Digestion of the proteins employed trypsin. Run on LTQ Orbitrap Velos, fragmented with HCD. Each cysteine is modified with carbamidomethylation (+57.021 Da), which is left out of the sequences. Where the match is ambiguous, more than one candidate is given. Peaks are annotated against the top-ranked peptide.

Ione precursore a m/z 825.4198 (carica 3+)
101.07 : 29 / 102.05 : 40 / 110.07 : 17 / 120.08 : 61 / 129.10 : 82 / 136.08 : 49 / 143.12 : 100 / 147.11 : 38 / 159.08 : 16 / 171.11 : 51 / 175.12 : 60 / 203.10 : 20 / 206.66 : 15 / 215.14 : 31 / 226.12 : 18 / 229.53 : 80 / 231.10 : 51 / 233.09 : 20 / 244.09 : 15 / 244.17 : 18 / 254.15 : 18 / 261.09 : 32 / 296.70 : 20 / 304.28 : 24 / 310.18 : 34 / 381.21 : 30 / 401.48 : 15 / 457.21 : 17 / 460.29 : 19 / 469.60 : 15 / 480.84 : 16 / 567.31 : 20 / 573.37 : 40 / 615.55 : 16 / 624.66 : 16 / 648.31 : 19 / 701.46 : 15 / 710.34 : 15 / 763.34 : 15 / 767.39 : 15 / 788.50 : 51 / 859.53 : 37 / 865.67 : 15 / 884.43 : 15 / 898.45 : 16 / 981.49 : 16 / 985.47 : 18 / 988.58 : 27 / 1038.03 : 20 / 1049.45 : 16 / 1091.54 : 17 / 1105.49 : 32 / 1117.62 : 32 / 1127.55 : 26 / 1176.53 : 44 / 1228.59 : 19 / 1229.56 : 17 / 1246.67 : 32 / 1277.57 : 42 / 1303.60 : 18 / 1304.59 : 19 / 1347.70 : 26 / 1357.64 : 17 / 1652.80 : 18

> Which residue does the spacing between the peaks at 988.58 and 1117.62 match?
It works out to 129.04, which fits glutamate (E) (residue mass 129.04).

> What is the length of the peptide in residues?
22 amino acid residues.

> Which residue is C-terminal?
The residue is arginine (R).

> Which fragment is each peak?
{"y1 +R": 175.12, "y4 +TAL": 460.29, "y5 +L": 573.37, "y6 +K": 701.46, "y7 +S": 788.50, "y8 +A": 859.53, "y9 +E": 988.58, "y10 +E": 1117.62, "y11 +E": 1246.67, "y12 +T": 1347.70, "b7": 884.43, "b8 +T": 985.47, "b10 +AA": 1127.55, "b11 +T": 1228.59, "b12 +E": 1357.64, "imm. E": 102.05}

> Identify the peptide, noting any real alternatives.
SRLPWEDTAATEEEASKLTALR (prob. 99%)

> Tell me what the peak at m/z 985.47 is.
At m/z 985.47 the ion is b8, which denotes the first 8 residues (SRLPWEDT), charge 1+.

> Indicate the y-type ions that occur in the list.
y1, y4, y5, y6, y7, y8, y9, y10, y11 and y12.

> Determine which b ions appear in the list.
b7, b8, b10, b11 and b12.

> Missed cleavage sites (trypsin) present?
After R2 and K17; 2 in total.